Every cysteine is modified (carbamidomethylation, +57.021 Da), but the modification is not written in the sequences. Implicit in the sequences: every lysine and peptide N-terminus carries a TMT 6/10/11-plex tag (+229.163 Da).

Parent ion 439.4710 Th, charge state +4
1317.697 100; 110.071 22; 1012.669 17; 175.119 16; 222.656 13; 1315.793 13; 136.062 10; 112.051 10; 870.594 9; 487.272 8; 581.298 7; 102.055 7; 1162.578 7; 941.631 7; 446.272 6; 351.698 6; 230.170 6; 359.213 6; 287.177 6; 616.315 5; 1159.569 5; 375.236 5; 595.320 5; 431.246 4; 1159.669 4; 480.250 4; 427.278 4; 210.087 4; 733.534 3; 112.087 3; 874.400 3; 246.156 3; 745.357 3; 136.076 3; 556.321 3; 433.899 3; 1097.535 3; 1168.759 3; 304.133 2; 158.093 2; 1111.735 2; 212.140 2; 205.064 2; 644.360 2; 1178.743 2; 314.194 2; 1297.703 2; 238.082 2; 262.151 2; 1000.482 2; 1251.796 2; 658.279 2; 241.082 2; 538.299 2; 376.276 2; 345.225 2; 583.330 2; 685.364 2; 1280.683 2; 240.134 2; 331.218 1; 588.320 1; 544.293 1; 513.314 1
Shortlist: {"EAGGGGPDRGPEAEAR": 0.90}
Theoretical neutral mass: 1753.8546 Da; Intensity explained: 17%; Backbone bonds with an ion: 7 of 15; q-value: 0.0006; Protein match: Chloride intracellular channel protein 6 (CLIC6, Q96NY7); Residues: 59-74; Observed mass: 1753.855 Da; Residues the ladder does not order: A2-G3, D8-E14
Fragment matches: y1 (175.12) | y2 (246.16) | y9 (1000.48) | y10 (1097.54) | b1 (359.21) | b3 (487.27) | b4 (544.29) | y1-NH3 (158.09) | b11-H2O (1162.58) | a1 (331.22) | imm(E) (102.06) | imm(R-NH3) (112.09) | intact tag (230.17)

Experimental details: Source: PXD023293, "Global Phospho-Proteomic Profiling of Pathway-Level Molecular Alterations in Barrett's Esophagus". The sample derives from Homo sapiens. Protease: trypsin. Spectra from Q Exactive HF-X. These are deconvoluted peaks, so an ion of higher charge, the precursor included, can appear at its 1+ m/z.